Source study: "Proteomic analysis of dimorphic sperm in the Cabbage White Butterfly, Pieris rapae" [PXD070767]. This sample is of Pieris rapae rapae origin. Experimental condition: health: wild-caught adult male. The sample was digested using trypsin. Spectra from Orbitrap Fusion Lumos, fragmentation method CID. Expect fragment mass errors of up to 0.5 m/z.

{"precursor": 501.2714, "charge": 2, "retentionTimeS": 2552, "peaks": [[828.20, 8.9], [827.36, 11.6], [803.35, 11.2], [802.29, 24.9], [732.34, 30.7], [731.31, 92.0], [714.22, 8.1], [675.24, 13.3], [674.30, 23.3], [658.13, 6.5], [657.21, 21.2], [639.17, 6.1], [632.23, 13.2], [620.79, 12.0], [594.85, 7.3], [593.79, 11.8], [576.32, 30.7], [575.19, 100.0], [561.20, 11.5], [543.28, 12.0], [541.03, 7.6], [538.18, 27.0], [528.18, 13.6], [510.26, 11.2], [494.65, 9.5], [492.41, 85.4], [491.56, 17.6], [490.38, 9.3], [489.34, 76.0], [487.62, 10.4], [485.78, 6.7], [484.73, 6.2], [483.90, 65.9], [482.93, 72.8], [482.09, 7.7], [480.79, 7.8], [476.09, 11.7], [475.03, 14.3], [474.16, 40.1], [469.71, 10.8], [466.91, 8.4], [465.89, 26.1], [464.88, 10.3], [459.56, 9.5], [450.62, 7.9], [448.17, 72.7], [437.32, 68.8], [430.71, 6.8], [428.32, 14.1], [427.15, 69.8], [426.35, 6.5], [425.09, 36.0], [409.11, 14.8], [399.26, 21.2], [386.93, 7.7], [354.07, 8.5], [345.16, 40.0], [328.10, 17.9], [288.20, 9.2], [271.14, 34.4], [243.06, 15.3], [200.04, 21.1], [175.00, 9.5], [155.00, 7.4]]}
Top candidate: GAAAGVTEGLR
Posterior probability: 99%
PTMs: none
Formula: C41H72N14O15
Intensity explained: 57%
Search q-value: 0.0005
Annotation: 175.00 [y(1)] | 345.16 [y(3)] | 474.16 [y(4)] | 575.19 [y(5)] | 674.30 [y(6)] | 731.31 [y(7)] | 802.29 [y(8)] | 437.32 [y(9) 2+] | 200.04 [b(3)] | 271.14 [b(4)] | 328.10 [b(5)] | 427.15 [b(6)] | 528.18 [b(7)] | 657.21 [b(8)] | 714.22 [b(9)] | 827.36 [b(10)] | 409.11 [b(6)-H2O] | 510.26 [b(7)-H2O] | 639.17 [b(8)-H2O] | 243.06 [a(4)] | 288.20 [y(2) or y(5) 2+] | 492.41 [parent-H2O 2+] | 428.32 [b(6) M+1] | 475.03 [y(4) M+1] | 576.32 [y(5) M+1] | 658.13 [b(8) M+1] | 675.24 [y(6) M+1] | 732.34 [y(7) M+1] | 803.35 [y(8) M+1]